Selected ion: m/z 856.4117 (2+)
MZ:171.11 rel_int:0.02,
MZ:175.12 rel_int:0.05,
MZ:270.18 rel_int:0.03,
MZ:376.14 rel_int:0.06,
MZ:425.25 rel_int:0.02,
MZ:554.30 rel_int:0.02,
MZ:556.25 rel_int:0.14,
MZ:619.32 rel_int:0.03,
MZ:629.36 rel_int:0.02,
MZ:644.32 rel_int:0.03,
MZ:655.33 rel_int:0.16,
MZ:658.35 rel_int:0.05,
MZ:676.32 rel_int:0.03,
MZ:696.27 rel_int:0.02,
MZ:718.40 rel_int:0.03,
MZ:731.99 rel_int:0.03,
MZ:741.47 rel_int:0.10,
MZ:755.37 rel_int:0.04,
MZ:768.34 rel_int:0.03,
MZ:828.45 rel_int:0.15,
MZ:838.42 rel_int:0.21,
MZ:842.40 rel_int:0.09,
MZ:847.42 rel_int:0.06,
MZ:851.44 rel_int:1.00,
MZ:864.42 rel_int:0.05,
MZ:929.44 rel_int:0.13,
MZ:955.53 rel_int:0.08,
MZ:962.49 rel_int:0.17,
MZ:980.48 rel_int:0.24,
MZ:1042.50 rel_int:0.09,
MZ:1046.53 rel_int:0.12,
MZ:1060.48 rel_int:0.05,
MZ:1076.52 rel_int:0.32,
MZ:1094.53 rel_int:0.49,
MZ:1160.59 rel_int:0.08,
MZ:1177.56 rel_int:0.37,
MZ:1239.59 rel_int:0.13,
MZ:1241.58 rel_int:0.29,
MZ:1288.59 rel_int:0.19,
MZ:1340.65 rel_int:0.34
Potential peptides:
1. LGTAQM[Oxidation]NEPVVYW[Dioxidation]R: 0.90
Matched intensity: 56%
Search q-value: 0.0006
Source protein: Clathrin heavy chain (BN1205_084360, B9PTE8)
Species: Toxoplasma gondii
Order not shown by the fragments: L1-G2, T3-Q5, P9-V10, Y12-W13
Peak labels: 171.11 b2; 175.12 y1; 554.30 b6-CH4SO; 556.25 y3; 655.33 y4; 851.44 y6; 980.48 y7; 1076.52 y8-H2O; 1094.53 y8; 1177.56 y9-CH4SO; 1241.58 y9

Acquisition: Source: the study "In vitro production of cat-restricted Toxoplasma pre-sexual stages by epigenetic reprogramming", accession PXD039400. The study's record names Homo sapiens and Toxoplasma gondii RH. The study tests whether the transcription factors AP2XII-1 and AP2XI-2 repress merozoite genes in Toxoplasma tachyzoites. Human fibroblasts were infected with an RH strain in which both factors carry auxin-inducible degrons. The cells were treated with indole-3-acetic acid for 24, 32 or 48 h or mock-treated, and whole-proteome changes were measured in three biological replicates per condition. Sample conditions: strain: RH AP2XII-1 mAID / AP2XI-2 mAID; material: infected human foreskin fibroblast cells; genotype: AP2XII-1 and AP2XI-2 conditional double knockdown (auxin-inducible degron); treatment: indole-3-acetic acid (AP2 depletion); time: 48 h; medium: DMEM with 10% fetal bovine serum. Proteolysis: trypsin. MS/MS acquired on Q Exactive HF.